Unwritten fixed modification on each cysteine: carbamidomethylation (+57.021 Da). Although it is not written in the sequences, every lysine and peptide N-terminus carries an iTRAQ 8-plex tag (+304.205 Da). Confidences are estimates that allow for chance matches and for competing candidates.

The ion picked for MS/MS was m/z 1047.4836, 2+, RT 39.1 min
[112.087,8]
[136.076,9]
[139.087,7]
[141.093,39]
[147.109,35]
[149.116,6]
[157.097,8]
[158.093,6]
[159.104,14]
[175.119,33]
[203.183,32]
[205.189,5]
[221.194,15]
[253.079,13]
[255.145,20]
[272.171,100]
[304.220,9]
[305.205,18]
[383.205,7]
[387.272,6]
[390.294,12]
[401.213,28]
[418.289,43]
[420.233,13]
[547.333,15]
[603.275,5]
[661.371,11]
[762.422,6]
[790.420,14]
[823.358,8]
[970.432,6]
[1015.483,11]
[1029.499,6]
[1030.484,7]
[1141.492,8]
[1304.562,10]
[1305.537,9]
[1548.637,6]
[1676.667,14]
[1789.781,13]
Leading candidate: IENEYGNFGYSDEPR 0.99
Modifications: only the fixed ones; Chemical formula: C85[13C]7H132N23[15N]O32; Theoretical neutral mass: 2092.9645 Da; Error: -5.6 ppm; Bonds covered: 11 of 14; Protein match: Beta-galactosidase (C7M84_012111, A0A3R7PF85); Precursor neutral mass: 2092.953 Da; Order not fixed by the main ion series: G6-N7, G9-Y10, S11-D12
Marked peaks: 272.171 y2; 418.289 b1; 175.119 y1; 401.213 y3; 255.145 y2-NH3; 547.333 b2; 1676.667 y14; 790.420 b4; 390.294 a1; 661.371 b3; 1304.562 y11; 136.076 Imm-Y; 823.358 y7; 1141.492 y10; 112.087 Imm-R-NH3; 383.205 y3-H2O; 158.093 y1-NH3; 970.432 y8; 603.275 y5

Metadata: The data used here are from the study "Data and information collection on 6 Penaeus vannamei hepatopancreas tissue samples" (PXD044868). The sample was taken from Penaeus vannamei. Experimental condition: material: hepatopancreas; treatment: white spot syndrome virus infection; time: 12 h post infection. Cleavage enzyme: trypsin. Instrument = Q Exactive HF.